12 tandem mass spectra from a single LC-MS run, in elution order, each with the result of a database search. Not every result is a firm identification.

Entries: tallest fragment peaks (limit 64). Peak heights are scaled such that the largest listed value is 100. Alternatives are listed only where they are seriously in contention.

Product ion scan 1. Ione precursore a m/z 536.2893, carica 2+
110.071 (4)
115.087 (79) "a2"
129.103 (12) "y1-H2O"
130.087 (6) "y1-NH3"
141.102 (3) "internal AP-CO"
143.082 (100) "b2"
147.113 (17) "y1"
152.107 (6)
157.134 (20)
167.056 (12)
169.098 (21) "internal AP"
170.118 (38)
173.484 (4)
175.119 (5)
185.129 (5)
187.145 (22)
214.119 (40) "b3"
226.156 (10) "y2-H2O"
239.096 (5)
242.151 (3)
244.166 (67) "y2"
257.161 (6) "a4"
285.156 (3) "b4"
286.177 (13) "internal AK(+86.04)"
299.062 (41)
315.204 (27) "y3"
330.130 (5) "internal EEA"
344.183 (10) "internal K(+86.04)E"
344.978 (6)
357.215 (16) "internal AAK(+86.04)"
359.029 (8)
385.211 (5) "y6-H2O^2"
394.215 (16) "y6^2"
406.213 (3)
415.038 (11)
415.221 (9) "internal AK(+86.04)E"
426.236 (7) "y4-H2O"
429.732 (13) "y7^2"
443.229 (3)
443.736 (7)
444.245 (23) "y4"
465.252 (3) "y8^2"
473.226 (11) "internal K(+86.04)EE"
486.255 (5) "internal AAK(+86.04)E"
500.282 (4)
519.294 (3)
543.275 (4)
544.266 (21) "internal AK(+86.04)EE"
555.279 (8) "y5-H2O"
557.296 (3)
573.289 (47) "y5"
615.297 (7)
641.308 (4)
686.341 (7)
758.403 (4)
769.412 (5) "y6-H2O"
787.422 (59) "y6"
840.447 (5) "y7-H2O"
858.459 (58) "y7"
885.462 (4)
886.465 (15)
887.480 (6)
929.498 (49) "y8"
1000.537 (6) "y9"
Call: AAAAK(+86.04)EEAPK, 0.90

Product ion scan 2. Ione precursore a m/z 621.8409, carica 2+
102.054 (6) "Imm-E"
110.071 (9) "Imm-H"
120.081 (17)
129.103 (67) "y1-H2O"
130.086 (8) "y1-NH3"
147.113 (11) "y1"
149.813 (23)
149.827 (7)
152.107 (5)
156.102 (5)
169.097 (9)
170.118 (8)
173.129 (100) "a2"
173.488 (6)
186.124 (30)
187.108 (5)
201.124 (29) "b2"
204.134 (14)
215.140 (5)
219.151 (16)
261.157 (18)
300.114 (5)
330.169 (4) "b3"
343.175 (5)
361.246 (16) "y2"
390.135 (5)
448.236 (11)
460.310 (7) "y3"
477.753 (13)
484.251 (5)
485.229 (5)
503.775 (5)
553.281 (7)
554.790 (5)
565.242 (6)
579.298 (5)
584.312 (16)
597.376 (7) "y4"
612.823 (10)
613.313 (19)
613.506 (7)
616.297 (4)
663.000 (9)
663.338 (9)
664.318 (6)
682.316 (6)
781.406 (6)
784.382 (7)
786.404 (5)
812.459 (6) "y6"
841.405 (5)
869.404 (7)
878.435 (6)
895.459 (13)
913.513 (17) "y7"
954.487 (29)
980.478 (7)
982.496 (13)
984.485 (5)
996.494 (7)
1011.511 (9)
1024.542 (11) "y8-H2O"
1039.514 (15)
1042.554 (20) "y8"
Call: SLETNTHVK(+86.04)K, 0.90

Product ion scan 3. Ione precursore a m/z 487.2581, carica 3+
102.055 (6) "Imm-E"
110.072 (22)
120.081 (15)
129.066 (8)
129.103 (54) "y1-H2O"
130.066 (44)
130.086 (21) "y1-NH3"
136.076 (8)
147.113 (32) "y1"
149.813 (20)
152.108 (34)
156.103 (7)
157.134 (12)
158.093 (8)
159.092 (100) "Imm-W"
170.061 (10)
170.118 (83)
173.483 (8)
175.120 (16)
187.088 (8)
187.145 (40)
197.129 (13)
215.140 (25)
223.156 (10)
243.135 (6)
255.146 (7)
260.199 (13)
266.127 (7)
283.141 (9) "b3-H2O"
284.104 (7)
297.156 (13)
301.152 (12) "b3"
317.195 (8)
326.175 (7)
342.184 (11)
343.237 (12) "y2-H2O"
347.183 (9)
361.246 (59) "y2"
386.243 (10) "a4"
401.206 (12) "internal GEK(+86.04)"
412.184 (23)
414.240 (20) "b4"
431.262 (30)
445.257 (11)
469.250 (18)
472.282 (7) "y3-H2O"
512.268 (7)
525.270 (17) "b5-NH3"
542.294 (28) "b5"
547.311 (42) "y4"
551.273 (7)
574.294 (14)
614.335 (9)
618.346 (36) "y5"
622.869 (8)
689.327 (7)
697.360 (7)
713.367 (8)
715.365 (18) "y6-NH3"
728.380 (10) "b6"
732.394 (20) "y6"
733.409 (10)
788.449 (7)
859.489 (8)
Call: KGDLQWNAGEK(+86.04)K, 0.90

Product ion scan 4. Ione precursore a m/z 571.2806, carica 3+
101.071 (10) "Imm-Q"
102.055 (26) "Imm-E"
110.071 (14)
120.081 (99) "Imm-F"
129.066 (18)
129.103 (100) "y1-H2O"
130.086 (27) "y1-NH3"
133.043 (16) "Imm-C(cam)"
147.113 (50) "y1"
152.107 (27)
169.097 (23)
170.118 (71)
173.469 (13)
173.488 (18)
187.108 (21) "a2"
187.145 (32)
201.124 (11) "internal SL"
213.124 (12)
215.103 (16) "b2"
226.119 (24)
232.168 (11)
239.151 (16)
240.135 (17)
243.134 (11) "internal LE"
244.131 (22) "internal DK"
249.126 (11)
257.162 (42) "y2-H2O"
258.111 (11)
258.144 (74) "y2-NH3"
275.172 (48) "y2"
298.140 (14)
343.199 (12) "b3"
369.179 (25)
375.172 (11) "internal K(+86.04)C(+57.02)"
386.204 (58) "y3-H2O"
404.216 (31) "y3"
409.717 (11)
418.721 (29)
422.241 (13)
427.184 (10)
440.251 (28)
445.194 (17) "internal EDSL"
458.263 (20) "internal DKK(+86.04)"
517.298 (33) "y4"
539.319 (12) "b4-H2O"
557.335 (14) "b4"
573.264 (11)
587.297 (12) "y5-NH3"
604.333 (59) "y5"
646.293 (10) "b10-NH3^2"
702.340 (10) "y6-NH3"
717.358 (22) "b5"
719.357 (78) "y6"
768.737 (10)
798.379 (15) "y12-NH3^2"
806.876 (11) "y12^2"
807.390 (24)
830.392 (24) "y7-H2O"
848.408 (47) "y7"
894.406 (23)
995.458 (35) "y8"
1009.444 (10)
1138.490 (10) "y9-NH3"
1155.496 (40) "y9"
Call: VDKK(+86.04)C(+57.02)FEDSLEQK, 0.90

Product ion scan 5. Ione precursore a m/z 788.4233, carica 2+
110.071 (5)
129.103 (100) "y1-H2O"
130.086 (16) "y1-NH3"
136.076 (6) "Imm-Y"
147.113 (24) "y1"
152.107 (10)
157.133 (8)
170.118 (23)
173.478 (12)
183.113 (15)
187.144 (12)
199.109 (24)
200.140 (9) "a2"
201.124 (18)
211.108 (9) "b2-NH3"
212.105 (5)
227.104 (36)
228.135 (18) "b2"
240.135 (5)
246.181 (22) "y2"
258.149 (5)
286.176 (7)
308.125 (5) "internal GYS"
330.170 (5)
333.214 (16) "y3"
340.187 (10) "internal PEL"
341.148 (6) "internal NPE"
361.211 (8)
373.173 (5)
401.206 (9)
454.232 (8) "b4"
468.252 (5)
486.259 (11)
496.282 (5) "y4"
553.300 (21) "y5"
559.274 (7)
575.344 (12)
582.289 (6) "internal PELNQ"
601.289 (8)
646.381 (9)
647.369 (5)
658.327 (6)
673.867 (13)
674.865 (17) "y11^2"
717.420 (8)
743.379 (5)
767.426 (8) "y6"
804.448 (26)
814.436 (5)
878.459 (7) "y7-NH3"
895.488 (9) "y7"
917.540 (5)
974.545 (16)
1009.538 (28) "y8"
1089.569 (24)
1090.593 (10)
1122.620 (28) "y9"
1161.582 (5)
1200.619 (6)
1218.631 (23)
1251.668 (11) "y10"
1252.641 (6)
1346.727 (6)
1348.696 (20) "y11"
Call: INPELNQK(+86.04)GYSVK, 0.90

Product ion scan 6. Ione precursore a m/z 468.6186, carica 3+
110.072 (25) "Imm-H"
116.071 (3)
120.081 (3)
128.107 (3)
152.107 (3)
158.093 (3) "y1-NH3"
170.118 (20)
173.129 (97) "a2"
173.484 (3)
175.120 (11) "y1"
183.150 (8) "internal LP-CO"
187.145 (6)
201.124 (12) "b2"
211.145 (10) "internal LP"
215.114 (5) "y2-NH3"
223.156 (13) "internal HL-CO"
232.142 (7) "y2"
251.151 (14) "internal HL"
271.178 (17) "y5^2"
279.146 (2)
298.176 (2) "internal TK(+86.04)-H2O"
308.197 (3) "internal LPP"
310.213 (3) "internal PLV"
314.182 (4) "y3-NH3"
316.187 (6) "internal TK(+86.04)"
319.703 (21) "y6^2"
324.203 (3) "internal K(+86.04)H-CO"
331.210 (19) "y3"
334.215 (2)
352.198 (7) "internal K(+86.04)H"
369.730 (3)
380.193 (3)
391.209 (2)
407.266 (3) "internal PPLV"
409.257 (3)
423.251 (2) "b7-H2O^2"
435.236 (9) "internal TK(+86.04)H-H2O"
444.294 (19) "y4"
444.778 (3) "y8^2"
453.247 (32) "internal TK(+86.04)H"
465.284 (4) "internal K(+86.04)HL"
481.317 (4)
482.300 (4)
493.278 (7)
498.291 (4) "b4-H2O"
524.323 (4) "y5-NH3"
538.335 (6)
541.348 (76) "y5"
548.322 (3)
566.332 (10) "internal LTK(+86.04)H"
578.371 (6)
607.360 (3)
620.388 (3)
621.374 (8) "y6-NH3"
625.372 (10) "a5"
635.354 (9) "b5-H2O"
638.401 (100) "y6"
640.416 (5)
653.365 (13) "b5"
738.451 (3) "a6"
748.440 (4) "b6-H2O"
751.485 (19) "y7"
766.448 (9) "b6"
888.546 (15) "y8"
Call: SLTK(+86.04)HLPPLVGR, 0.85; else none of these, 0.15

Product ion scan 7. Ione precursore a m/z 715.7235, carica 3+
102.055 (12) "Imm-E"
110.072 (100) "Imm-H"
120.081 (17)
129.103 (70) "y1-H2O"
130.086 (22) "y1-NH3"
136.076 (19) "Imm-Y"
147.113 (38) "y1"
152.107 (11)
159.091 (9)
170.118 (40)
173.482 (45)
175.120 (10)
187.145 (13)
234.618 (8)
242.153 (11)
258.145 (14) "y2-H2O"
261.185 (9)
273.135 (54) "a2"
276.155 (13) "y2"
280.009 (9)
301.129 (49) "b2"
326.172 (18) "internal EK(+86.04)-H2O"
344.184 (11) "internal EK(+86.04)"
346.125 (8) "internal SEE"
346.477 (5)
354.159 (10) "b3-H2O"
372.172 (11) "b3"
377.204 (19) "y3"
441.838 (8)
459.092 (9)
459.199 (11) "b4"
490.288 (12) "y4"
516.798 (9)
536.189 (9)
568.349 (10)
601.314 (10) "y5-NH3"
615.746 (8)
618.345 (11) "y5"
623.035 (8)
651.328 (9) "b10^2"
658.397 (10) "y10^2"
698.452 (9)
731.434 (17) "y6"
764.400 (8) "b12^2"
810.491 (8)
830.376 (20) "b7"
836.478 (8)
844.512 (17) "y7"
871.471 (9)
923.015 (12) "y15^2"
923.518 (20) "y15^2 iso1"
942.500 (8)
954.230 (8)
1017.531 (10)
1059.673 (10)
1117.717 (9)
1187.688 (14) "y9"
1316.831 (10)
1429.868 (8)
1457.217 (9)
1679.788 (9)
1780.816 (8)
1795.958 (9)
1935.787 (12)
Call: HYASEEIKEK(+86.04)LLQLTEK, 0.85; else none of these, 0.15

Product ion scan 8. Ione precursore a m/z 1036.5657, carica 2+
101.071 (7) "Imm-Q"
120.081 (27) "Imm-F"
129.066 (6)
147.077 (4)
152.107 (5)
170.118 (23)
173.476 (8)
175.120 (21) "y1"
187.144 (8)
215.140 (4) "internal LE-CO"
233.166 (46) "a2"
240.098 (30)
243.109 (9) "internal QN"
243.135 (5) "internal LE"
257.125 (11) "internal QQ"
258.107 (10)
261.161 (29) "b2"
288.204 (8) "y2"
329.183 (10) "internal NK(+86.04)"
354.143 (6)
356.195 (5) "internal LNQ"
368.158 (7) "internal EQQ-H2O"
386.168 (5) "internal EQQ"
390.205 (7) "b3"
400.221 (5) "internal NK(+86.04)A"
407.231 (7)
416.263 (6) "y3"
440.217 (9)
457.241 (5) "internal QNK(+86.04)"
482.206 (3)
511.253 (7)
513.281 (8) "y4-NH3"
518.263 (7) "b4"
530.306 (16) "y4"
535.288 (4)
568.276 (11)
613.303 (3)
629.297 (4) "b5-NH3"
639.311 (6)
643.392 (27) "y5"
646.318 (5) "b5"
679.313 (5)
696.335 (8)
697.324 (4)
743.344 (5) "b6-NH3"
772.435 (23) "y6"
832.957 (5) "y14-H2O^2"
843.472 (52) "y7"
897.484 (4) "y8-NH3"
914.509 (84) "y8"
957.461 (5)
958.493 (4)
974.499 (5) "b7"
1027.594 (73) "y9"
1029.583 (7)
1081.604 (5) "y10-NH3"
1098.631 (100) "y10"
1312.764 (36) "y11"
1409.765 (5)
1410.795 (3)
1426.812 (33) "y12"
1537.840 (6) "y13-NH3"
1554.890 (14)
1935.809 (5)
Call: FLEQQNK(+86.04)ALAAELNQLR, 0.90

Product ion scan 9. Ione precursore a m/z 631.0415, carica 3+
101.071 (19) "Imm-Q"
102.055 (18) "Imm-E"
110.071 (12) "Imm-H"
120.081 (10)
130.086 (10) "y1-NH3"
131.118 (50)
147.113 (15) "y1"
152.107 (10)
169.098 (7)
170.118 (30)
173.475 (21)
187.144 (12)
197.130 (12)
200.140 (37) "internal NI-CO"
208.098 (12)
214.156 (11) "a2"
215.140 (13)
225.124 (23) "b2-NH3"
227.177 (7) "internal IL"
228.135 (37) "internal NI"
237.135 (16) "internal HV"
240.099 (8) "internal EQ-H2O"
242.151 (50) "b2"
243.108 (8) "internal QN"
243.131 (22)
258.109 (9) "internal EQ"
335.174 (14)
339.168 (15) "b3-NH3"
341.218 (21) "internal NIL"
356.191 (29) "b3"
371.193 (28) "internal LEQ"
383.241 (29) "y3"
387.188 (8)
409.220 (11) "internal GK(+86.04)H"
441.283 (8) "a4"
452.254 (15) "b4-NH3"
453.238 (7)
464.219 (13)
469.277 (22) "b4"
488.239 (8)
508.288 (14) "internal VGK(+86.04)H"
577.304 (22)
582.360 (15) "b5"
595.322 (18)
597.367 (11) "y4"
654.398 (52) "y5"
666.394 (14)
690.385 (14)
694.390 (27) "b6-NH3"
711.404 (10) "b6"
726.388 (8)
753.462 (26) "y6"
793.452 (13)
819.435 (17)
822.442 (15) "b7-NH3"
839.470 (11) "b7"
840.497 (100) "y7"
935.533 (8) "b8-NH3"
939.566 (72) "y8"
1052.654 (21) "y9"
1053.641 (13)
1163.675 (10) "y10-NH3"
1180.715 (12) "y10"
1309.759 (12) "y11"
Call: LQNILEQIVSVGK(+86.04)HVK, 0.90

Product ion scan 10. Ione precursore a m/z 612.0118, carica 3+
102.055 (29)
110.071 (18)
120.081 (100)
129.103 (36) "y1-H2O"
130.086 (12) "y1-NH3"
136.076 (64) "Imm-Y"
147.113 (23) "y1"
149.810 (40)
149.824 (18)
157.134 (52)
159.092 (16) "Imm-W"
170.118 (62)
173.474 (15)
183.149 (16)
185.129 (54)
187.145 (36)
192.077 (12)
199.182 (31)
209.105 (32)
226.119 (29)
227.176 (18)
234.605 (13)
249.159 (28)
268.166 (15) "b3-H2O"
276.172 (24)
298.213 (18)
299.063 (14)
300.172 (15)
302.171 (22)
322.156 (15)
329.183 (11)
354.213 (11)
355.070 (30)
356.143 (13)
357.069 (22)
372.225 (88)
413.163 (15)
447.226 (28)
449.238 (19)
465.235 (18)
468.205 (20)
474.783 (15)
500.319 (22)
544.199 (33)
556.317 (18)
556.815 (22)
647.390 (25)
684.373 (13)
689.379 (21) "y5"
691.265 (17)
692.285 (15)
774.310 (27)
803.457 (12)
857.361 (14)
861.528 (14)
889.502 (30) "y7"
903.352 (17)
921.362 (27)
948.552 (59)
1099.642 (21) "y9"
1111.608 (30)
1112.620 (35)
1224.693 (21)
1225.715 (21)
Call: ATLWYVPLSLK(+86.04)NVDK with an M+1 precursor, 0.40; else none of these, 0.60

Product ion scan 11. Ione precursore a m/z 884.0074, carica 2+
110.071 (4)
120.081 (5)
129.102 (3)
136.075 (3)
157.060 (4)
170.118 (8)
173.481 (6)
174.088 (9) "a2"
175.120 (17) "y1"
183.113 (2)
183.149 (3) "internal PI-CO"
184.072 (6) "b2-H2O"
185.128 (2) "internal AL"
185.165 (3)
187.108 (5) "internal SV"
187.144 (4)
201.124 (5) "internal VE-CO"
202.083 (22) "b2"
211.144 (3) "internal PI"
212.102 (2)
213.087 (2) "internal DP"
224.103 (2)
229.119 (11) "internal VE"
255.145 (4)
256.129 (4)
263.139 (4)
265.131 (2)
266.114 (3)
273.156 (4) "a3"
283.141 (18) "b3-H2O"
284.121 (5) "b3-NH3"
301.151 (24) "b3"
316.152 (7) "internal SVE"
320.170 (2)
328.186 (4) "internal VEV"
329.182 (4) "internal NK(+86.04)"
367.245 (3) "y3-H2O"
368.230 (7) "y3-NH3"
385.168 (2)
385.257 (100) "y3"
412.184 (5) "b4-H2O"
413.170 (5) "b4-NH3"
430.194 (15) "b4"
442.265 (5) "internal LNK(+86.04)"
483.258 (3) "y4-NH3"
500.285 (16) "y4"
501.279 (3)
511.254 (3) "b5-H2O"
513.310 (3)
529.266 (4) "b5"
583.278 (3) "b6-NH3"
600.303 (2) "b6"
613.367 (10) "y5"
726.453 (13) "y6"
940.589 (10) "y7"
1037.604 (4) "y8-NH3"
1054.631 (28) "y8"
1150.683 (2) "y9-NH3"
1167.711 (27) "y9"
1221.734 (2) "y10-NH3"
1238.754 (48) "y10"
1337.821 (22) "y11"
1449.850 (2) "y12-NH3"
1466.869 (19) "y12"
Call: NSVEVALNK(+86.04)LLDPIR, 0.90

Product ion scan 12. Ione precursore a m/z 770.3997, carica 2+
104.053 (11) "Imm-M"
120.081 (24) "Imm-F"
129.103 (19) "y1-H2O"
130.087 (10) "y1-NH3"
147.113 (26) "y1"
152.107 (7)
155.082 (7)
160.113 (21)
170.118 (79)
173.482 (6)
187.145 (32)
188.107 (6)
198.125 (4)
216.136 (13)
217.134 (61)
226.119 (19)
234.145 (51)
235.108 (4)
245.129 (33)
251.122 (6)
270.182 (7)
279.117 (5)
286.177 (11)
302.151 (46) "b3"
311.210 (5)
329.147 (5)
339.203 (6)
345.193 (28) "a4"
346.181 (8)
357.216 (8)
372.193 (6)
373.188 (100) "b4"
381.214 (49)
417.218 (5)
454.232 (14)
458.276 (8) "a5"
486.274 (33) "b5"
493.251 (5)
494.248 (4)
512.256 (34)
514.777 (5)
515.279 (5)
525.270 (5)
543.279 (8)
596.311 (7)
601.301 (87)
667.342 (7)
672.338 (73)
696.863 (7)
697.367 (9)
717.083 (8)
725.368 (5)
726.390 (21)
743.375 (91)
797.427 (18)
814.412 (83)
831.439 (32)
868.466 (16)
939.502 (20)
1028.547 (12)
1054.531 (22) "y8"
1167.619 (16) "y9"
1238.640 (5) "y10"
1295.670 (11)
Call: GFPALSQK(+86.04)M(+15.99)SPFK, 0.35; else none of these, 0.65

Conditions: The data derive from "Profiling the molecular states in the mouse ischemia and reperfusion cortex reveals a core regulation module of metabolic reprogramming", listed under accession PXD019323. organism=Mus musculus. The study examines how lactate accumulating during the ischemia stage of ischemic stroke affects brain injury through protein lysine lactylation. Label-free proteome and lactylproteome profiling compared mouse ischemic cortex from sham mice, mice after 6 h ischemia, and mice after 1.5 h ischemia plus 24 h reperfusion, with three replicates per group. Protease for the digest: trypsin. Measured on Q Exactive Plus (HCD).